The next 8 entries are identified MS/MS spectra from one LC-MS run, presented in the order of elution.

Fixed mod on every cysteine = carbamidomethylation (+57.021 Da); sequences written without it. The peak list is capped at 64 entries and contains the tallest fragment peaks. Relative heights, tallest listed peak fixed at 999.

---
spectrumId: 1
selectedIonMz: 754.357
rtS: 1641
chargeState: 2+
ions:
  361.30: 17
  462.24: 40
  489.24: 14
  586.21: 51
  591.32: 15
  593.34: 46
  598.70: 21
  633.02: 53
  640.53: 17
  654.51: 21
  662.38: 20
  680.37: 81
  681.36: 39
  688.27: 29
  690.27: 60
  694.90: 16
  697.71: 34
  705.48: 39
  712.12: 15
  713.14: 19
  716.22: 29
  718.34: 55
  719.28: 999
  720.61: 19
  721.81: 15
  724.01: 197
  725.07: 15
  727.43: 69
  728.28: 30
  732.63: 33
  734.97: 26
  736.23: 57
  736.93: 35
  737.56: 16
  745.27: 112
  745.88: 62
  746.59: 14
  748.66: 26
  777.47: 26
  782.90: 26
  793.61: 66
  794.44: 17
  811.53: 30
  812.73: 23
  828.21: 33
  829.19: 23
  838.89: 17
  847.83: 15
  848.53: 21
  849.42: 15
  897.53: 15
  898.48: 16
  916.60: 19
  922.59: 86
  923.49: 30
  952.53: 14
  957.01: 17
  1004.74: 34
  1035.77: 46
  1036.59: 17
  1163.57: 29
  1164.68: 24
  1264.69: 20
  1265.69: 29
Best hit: NETQIELSMTDAR - confident, 99%
PTMs: none
Calculated mass: 1506.6984 Da
Share of listed intensity explained: 25%
Cleavages seen: 8 of 12
Order not fixed by the main ion series: N1-E2, T10-R13
Explained peaks: 462.24 y4, 586.21 b5, 593.34 y5, 633.02 y11++, 680.37 y6, 681.36 y6 isotope, 745.27 prec-H2O++, 793.61 y7, 794.44 y7 isotope, 811.53 b7-NH3, 922.59 y8, 923.49 y8 isotope, 1035.77 y9, 1036.59 y9 isotope, 1163.57 y10, 1164.68 y10 isotope, 1264.69 y11

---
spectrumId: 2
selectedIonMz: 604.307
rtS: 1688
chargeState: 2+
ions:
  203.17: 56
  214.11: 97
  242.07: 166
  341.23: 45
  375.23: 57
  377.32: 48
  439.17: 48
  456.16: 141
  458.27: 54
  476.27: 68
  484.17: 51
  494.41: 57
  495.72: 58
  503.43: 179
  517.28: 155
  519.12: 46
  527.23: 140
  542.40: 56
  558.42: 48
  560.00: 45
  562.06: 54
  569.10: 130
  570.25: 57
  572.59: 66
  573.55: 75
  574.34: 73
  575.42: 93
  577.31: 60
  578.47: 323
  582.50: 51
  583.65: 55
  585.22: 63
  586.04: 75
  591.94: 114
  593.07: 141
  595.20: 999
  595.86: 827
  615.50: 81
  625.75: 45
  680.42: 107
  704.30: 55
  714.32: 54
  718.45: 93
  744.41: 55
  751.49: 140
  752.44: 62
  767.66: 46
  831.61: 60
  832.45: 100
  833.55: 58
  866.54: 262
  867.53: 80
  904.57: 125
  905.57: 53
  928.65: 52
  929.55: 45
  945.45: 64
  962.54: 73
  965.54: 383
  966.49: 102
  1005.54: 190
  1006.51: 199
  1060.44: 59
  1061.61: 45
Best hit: MATGEIEVMVK - confident, 99%
PTMs: none
Calculated mass: 1206.5988 Da
Share of listed intensity explained: 29%
Cleavages seen: 6 of 10
Protein's organism: Eubacterium limosum
Order not fixed by the main ion series: M1-A2, G4-E5, I6-E7, V10-K11
Explained peaks: 203.17 b2, 377.32 y3, 458.27 y4-H2O, 476.27 y4, 503.43 y9++, 585.22 b6-H2O, 595.20 prec-H2O++, 704.30 a7, 714.32 b7-H2O, 718.45 y6, 831.61 b8, 904.57 y8, 905.57 y8 isotope, 962.54 b9, 1005.54 y9

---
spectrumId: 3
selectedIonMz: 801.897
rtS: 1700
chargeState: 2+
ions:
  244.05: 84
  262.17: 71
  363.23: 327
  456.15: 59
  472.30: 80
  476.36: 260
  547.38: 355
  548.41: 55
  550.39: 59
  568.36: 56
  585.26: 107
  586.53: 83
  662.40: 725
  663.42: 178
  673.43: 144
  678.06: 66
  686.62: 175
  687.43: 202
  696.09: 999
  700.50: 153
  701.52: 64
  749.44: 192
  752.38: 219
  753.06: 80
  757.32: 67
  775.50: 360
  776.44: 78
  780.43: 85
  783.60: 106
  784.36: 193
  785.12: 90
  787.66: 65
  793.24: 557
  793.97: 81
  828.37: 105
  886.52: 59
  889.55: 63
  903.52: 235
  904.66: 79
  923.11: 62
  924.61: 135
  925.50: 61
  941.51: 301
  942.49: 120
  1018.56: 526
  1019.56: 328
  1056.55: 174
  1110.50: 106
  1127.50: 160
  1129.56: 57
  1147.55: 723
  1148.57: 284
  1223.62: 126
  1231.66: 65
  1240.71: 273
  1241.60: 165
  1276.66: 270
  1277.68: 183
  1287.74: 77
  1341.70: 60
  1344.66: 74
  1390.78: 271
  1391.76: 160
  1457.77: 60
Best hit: VLNEEDQIDALTDK - confident, 99%
PTMs: none
Calculated mass: 1601.7784 Da
Share of listed intensity explained: 79%
Cleavages seen: 12 of 13
Order not fixed by the main ion series: D13-K14
Explained peaks: 262.17 y2, 363.23 y3, 476.36 y4, 547.38 y5, 548.41 y5 isotope, 568.36 b5-NH3, 585.26 b5, 662.40 y6, 663.42 y6 isotope, 696.09 y12++, 700.50 b6, 701.52 b6 isotope, 752.38 y13++, 757.32 y7-H2O, 775.50 y7, 776.44 y7 isotope, 793.24 prec-H2O++, 828.37 b7, 886.52 y8-NH3, 903.52 y8, 904.66 y8 isotope, 941.51 b8, 942.49 b8 isotope, 1018.56 y9, 1019.56 y9 isotope, 1056.55 b9, 1110.50 b10-NH3, 1127.50 b10, 1129.56 y10-H2O, 1147.55 y10, 1148.57 y10 isotope, 1223.62 b11-NH3, 1240.71 b11, 1241.60 b11 isotope, 1276.66 y11, 1277.68 y11 isotope, 1341.70 b12, 1390.78 y12, 1391.76 y12 isotope

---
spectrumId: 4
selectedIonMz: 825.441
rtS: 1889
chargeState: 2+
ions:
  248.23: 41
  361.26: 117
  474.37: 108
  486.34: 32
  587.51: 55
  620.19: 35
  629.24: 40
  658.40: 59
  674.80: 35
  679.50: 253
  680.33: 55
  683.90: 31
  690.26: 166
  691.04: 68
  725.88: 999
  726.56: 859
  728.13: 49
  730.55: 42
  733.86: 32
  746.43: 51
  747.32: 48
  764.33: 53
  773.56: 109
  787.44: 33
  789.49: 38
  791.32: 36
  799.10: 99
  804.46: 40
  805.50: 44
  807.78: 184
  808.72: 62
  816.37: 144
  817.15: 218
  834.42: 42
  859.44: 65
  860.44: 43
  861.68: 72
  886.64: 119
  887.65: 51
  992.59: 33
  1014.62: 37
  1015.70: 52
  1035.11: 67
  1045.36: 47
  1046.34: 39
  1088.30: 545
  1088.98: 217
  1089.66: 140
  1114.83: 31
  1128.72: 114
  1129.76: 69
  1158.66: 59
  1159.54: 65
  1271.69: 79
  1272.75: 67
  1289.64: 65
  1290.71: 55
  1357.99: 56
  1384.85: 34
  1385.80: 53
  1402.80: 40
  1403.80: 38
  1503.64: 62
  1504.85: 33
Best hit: EYTQNQLDALIITK - confident, 99%
PTMs: none
Calculated mass: 1648.8672 Da
Share of listed intensity explained: 29%
Cleavages seen: 10 of 13
Order not fixed by the main ion series: E1-Y2, T3-Q4, T13-K14
Explained peaks: 248.23 y2, 361.26 y3, 474.37 y4, 587.51 y5, 658.40 y6, 679.50 y12++, 746.43 b6-H2O, 764.33 b6, 773.56 y7, 816.37 prec-H2O++, 859.44 b7-H2O, 886.64 y8, 887.65 y8 isotope, 992.59 b8, 1014.62 y9, 1128.72 y10, 1129.76 y10 isotope, 1158.66 b10-H2O, 1159.54 b10-NH3, 1271.69 b11-H2O, 1289.64 b11, 1290.71 b11 isotope, 1384.85 b12-H2O, 1385.80 b12-NH3, 1402.80 b12, 1403.80 b12 isotope

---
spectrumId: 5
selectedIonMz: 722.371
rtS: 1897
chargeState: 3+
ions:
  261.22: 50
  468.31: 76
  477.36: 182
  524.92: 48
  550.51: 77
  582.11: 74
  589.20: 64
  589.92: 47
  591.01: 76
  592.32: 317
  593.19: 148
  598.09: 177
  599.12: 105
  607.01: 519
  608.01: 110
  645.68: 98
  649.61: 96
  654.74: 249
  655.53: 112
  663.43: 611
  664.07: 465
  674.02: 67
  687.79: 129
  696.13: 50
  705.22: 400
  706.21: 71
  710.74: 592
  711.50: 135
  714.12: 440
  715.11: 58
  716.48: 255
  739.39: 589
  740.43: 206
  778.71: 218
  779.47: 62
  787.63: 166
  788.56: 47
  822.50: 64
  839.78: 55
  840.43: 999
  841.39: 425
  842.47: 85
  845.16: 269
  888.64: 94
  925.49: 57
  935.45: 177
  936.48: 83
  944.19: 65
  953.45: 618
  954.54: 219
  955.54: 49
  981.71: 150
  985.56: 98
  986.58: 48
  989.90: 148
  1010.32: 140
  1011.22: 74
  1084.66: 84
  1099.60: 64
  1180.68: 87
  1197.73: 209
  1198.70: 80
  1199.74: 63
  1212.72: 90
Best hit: KPITEDSTLNLLTFDSEGGK - confident, 99%
PTMs: none
Calculated mass: 2164.0899 Da
Share of listed intensity explained: 69%
Cleavages seen: 10 of 19
Order not fixed by the main ion series: K1-L9, G19-K20
Explained peaks: 261.22 y3, 477.36 y5, 524.92 y10-H2O++, 550.51 b10++, 591.01 y11++, 592.32 y6, 593.19 y6 isotope, 598.09 b11-H2O++, 607.01 b11++, 663.43 b12++, 705.22 b13-H2O++, 714.12 b13++, 716.48 prec-H2O+++, 739.39 y7, 740.43 y7 isotope, 778.71 b14-H2O++, 787.63 b14++, 822.50 y8-H2O, 840.43 y8, 841.39 y8 isotope, 845.16 b15++, 888.64 b16++, 935.45 y9-H2O, 944.19 b17-H2O++, 953.45 y9, 954.54 y9 isotope, 981.71 b18++, 985.56 b9, 986.58 b9 isotope, 1010.32 b19++ or y19-H2O++, 1099.60 b10, 1180.68 y11, 1212.72 b11

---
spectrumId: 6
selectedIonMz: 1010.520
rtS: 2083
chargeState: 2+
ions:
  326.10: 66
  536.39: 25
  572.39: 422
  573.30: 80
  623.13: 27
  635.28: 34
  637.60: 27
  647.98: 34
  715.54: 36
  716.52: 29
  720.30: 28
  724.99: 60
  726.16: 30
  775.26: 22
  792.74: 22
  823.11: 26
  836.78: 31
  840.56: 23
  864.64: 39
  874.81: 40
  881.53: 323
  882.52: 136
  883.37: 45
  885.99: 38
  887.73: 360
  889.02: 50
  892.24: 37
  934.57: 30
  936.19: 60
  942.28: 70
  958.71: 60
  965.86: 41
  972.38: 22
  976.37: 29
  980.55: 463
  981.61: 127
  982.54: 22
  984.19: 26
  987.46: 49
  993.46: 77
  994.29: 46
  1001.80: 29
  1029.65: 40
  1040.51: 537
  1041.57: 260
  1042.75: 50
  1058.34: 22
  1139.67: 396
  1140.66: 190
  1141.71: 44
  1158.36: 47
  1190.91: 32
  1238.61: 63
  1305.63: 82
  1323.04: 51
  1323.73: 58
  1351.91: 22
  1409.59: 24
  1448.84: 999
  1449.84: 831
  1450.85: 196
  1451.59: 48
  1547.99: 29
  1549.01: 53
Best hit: MDPEVPLVVPEVNPEDLK - probable, 90%
PTMs: none
Calculated mass: 2019.0234 Da
Share of listed intensity explained: 75%
Cleavages seen: 8 of 17
Protein's organism: Eubacterium limosum
Order not fixed by the main ion series: M1-D2, P3-E4, P10-V12, N13-K18
Explained peaks: 326.10 b3-H2O, 572.39 b5, 573.30 b5 isotope, 715.54 y6, 724.99 y13++, 881.53 b8, 882.52 b8 isotope, 887.73 y16++, 980.55 b9, 981.61 b9 isotope, 1040.51 y9, 1041.57 y9 isotope, 1139.67 y10, 1140.66 y10 isotope, 1238.61 y11, 1305.63 b12, 1351.91 y12, 1448.84 y13, 1449.84 y13 isotope, 1547.99 y14

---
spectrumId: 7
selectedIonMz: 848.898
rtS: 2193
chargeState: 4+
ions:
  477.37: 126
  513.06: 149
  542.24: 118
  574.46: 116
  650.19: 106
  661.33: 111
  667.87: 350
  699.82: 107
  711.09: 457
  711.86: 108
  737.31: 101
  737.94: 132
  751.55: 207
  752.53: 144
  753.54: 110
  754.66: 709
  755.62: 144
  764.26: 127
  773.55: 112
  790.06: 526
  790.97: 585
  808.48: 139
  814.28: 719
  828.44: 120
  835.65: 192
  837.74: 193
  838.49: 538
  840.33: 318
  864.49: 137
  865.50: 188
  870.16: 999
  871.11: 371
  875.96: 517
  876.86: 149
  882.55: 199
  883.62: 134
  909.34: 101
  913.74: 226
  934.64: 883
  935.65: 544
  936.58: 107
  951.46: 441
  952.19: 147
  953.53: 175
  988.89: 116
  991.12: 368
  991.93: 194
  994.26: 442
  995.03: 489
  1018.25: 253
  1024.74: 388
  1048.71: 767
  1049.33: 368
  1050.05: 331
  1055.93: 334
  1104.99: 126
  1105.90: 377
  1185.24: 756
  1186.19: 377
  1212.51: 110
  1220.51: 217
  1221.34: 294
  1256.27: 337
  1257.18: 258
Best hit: EVLAENLLAACLDLECASSNDQTFTHSDLR - confident, 99%
PTMs: only the fixed ones
Calculated mass: 3391.5660 Da
Share of listed intensity explained: 42%
Cleavages seen: 11 of 29
Protein's organism: Eubacterium limosum
Order not fixed by the main ion series: E1-A4, N6-L8, A17-R30
Explained peaks: 542.24 b5, 737.31 y19+++, 790.06 y14++, 814.28 y21+++, 864.49 b8-H2O, 865.50 b8-NH3, 870.16 y15++, 882.55 b8, 883.62 b8 isotope, 934.64 y16++, 951.46 y25+++, 953.53 b9, 991.12 y17++, 994.26 y26+++, 1024.74 b10, 1048.71 y18++, 1104.99 y19++, 1185.24 y20++, 1220.51 y21++, 1256.27 y22++

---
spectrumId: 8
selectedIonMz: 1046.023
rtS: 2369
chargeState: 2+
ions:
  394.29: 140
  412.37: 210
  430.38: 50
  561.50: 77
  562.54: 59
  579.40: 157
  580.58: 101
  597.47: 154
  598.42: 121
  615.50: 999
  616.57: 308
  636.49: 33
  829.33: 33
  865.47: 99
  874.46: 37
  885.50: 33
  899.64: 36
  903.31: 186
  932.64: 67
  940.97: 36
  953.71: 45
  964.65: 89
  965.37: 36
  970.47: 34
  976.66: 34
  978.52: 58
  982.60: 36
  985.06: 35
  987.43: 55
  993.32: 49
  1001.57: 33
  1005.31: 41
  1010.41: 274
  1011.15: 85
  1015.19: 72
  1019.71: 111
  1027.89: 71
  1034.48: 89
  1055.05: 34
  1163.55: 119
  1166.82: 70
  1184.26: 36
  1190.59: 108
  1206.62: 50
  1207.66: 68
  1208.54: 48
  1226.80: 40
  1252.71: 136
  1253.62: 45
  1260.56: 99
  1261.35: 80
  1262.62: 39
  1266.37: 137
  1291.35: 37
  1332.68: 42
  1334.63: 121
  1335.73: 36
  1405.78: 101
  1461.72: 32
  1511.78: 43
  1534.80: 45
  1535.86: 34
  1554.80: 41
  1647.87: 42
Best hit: VGEASIEAGADLINDVWGFK - probable, 90%
PTMs: none
Calculated mass: 2090.0320 Da
Share of listed intensity explained: 18%
Cleavages seen: 10 of 19
Order not fixed by the main ion series: V1-E3, A4-S5, G9-A10, D11-L12, N14-D15, W17-K20
Explained peaks: 636.49 y5, 865.47 y7, 885.50 b10, 903.31 y17++, 978.52 y8, 982.60 b11-H2O, 1206.62 y10, 1226.80 b13, 1260.56 y11-NH3, 1334.63 y12, 1335.73 y12 isotope, 1405.78 y13, 1534.80 y14, 1535.86 y14 isotope, 1554.80 b16, 1647.87 y15

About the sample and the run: In terms of species, the sample is from Eubacterium limosum. Experimental condition: strain: ATCC 8486; genome: CP019962.1; material: cells; treatment: gamma-butyrobetaine as growth substrate; dose: 50 mM; medium: defined anaerobic low salt medium. Proteolytic enzyme: trypsin. Measurements were performed with Orbitrap Fusion as the instrument. Fragment tolerance: 0.5 m/z.